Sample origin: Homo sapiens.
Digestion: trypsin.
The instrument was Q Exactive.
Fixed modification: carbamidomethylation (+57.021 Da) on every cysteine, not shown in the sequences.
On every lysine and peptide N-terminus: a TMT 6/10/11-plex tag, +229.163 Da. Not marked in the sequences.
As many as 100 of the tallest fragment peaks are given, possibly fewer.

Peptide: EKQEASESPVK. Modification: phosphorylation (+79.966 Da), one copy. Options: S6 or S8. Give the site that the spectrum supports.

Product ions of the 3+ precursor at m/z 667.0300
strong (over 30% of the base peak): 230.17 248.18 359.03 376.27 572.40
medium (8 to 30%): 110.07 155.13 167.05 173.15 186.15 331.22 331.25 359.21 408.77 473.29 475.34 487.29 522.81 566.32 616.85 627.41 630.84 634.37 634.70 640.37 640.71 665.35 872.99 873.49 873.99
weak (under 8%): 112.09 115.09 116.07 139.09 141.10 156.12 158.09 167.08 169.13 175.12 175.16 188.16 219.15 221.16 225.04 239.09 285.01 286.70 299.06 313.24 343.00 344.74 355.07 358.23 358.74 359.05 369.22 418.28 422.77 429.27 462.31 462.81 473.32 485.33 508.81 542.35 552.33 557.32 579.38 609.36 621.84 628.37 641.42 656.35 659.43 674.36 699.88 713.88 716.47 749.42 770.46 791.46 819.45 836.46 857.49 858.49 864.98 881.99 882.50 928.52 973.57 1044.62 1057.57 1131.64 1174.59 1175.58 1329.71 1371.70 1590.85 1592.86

The location is S8: EKQEASES(+79.97)PVK. Placement on S8 fits b(6)++ at 566.32, b(7)++ at 630.84 and b(6)+ at 1131.64; placement on S6 does not.

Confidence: fairly confident, 85%
Also possible: EKQEAS(+79.97)ESPVK (doubtful, 15%)
Identified fragments (first sequence):
376.27 → y(1)+
475.34 → y(2)+
572.40 → y(3)+
286.70 → y(3)++
359.21 → b(1)+
716.47 → b(2)+
358.74 → b(2)++
422.77 → b(3)++
973.57 → b(4)+
487.29 → b(4)++
522.81 → b(5)++
1131.64 → b(6)+
566.32 → b(6)++
630.84 → b(7)++
641.42 → y(4)-H3PO4+
770.46 → y(5)-H3PO4+
857.49 → y(6)-H3PO4+
928.52 → y(7)-H3PO4+
1057.57 → y(8)-H3PO4+
557.32 → b(6)-H2O++
621.84 → b(7)-H2O++
1329.71 → b(8)-H3PO4+
665.35 → b(8)-H3PO4++
713.88 → b(9)-H3PO4++
331.22 → a(1)+
634.37 → precursor-H3PO4+++
230.17 → intact tag
634.70 → precursor-H3PO4+++ 13C